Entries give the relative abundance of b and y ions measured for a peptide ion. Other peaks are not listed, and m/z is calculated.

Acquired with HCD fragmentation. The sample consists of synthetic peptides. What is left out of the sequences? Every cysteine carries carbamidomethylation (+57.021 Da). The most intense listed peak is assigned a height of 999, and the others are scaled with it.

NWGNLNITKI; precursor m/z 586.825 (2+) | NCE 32
(1058.599, 28) [y9]
(1041.548, 26) [b9]
(872.520, 999) [y8]
(815.499, 124) [y7]
(701.456, 85) [y6]
(588.372, 155) [y5]
(585.278, 64) [b5]
(529.803, 26) [y9 2+]
(474.329, 91) [y4]
(472.194, 36) [b4]
(361.245, 216) [y3]
(358.151, 84) [b3]
(301.130, 237) [b2]
(260.197, 339) [y2]
(132.102, 61) [y1]

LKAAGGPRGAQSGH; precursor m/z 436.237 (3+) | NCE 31
(1065.518, 8) [y12]
(994.481, 11) [y11]
(923.444, 22) [y10]
(866.423, 10) [y9]
(809.401, 11) [y8]
(597.310, 182) [y13 2+]
(576.318, 8) [b13 2+]
(556.247, 12) [y6]
(533.263, 999) [y12 2+]
(499.226, 7) [y5]
(497.744, 233) [y11 2+]
(462.226, 91) [y10 2+]
(433.715, 12) [y9 2+]
(428.189, 12) [y4]
(405.204, 8) [y8 2+]
(313.223, 29) [b3]
(300.130, 47) [y3]
(242.186, 62) [b2]
(213.098, 71) [y2]
(156.077, 335) [y1]

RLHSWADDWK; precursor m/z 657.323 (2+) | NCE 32
(1167.533, 109) [b9]
(1157.537, 10) [y9]
(1044.453, 16) [y8]
(981.454, 999) [b8]
(907.394, 37) [y7]
(866.427, 225) [b7]
(820.362, 13) [y6]
(751.400, 64) [b6]
(680.363, 56) [b5]
(634.283, 39) [y5]
(584.270, 48) [b9 2+]
(563.246, 37) [y4]
(522.730, 7) [y8 2+]
(494.283, 46) [b4]
(491.230, 216) [b8 2+]
(448.219, 102) [y3]
(433.717, 53) [b7 2+]
(407.251, 74) [b3]
(376.204, 24) [b6 2+]
(340.685, 19) [b5 2+]
(333.192, 616) [y2]
(270.192, 27) [b2]
(147.113, 305) [y1]